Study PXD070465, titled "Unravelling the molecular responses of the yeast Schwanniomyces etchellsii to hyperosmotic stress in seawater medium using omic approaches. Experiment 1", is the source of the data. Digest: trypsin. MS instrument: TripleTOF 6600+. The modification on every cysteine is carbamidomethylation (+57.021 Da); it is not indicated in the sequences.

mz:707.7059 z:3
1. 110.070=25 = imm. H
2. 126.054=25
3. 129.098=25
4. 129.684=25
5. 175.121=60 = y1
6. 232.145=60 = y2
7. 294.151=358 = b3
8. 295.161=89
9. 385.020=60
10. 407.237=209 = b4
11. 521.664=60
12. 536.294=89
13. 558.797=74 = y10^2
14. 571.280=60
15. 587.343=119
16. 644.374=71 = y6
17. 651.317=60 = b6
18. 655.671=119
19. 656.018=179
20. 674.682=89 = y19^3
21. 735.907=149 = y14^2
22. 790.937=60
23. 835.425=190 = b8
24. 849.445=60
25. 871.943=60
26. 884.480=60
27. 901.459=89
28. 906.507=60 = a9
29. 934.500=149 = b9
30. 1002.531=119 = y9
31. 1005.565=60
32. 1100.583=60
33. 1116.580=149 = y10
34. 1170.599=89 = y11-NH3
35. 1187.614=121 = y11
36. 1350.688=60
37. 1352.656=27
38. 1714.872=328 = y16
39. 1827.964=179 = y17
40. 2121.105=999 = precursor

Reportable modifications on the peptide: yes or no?
None to report.

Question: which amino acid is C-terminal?
Residue: arginine (R).

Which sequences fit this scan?
#1 VGHIEDIAVANTEQGKNLGR [secure]